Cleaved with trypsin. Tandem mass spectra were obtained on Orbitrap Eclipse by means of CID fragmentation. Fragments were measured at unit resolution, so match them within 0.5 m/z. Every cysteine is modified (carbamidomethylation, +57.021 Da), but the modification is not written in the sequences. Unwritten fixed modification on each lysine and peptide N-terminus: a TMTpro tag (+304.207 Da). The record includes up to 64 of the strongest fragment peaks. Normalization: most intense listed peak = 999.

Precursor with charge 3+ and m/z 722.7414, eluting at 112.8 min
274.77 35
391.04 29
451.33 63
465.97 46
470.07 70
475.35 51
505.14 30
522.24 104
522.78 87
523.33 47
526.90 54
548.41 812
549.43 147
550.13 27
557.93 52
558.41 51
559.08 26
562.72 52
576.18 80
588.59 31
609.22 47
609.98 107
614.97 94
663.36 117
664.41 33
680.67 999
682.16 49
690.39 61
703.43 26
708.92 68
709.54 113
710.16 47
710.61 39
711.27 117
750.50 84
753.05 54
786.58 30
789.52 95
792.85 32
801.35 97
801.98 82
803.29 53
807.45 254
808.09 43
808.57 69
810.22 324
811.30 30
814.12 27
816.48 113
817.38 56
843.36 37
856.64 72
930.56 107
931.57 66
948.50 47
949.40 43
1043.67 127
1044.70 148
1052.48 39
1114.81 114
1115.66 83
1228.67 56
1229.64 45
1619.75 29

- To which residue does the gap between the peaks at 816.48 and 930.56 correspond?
  The gap is 114.08, which matches asparagine (N), residue mass 114.04.

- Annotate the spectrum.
  451.33 = y_1, 548.41 = y_2, 274.77 = y_2^2+, 663.36 = y_3, 750.50 = y_4, 807.45 = y_5, 1052.48 = y_7, 526.90 = y_7^2+, 475.35 = b_2, 703.43 = b_4, 816.48 = b_5, 930.56 = b_6, 1043.67 = b_7, 522.24 = b_7^2+, 1114.81 = b_8, 557.93 = b_8^2+, 1228.67 = b_9, 614.97 = b_9^2+, 680.67 = b_10^2+, 708.92 = b_11^2+, 810.22 = b_13^2+, 789.52 = y_5-H2O, 609.98 = y_9-H2O^2+, 801.35 = b_13-H2O^2+ or b_13-NH3^2+, 549.43 = y_2 iso1, 664.41 = y_3 iso1, 817.38 = b_5 iso1, 931.57 = b_6 iso1, 1115.66 = b_8 iso1, 1229.64 = b_9 iso1

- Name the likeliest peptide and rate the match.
  #1 GLLDINIANMGSDPK, confident

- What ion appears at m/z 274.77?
  The peak at m/z 274.77 is y_2^2+: the last 2 residues (PK), charge 2+.